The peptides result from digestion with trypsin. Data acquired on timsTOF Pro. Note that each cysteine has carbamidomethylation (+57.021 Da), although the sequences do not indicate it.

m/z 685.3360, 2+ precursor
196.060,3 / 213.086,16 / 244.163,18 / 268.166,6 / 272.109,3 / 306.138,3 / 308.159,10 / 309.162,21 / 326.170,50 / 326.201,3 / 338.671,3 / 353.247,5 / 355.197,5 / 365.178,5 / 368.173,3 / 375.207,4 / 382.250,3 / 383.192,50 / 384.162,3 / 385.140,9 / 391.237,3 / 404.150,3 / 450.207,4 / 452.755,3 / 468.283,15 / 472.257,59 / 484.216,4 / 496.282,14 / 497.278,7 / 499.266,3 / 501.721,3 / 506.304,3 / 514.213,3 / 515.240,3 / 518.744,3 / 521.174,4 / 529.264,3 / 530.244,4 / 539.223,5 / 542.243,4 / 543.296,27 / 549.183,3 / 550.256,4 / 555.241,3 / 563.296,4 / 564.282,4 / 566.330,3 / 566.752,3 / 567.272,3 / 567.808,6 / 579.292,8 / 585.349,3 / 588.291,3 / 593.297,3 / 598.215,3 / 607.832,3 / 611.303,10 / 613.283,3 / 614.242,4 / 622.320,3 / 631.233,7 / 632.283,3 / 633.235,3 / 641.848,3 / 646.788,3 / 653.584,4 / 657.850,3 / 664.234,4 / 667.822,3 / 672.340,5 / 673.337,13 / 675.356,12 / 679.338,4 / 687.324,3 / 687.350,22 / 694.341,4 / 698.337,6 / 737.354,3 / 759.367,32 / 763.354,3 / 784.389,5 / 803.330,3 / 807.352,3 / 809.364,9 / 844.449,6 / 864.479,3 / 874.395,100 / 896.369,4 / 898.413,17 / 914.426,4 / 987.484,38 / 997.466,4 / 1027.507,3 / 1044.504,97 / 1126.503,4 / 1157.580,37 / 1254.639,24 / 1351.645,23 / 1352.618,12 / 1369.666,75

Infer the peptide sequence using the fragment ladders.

The precursor, m/z 685.3360 with charge state 2+, has neutral mass 1368.657 Da.

Here is the y series, read from the C-terminus and starting from water plus a proton (19.018):
y2 244.163: +225.145 = perhaps K + P (order unknown)
y3 375.207: +131.044 = M
y4 472.257: +97.050 = P
y5 543.296: +71.039 = A
y6 672.340: +129.044 = E
y7 759.367: +87.027 = S
y8 874.395: +115.028 = D
y9 987.484: +113.089 = L/I
y10 1044.504: +57.020 = G
y11 1157.580: +113.076 = L/I
y12 1254.639: +97.059 = P
Spacing between the final y ion and MH+: 115.03 = D

The b ions, taken from the N-terminus, build up from a proton (1.007):
b2 213.086: +212.079 = perhaps D + P (order unknown)
b3 326.170: +113.084 = L/I
b4 383.192: +57.022 = G
b5 496.282: +113.090 = L/I
b6 611.303: +115.021 = D
b7 698.337: +87.034 = S
b9 898.413: +200.076 = perhaps A + E (order unknown)
b11 1126.503: +228.090 = perhaps M + P, or N + N (order unknown)
Subtracting water and the last b ion from MH+: 225.15 = perhaps K + P (order unknown)

Together the steps give DPLGLDSEAPM<225.145>, with each open stretch written as its mass. L is written for L/I.

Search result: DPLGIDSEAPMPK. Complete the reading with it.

225.145 = PK (calculated 225.148)
Total: 1368.660 Da calculated, 1368.657 Da from the precursor.

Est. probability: 0.99
Explained peaks:
b2: 213.086
y2: 244.163
int PLG: 268.166
b3-H2O: 308.159
b3: 326.170
a4: 355.197
b4-H2O: 365.178
y3: 375.207
b4: 383.192
a5: 468.283
y4: 472.257
b5: 496.282
y5: 543.296
y11 2+: 579.292
b6-H2O: 593.297
b6: 611.303
y6: 672.340
b7: 698.337
y7: 759.367
b8-H2O: 809.364
y8: 874.395
b9: 898.413
y9: 987.484
y10: 1044.504
b11: 1126.503
y11: 1157.580
y12: 1254.639
p: 1369.666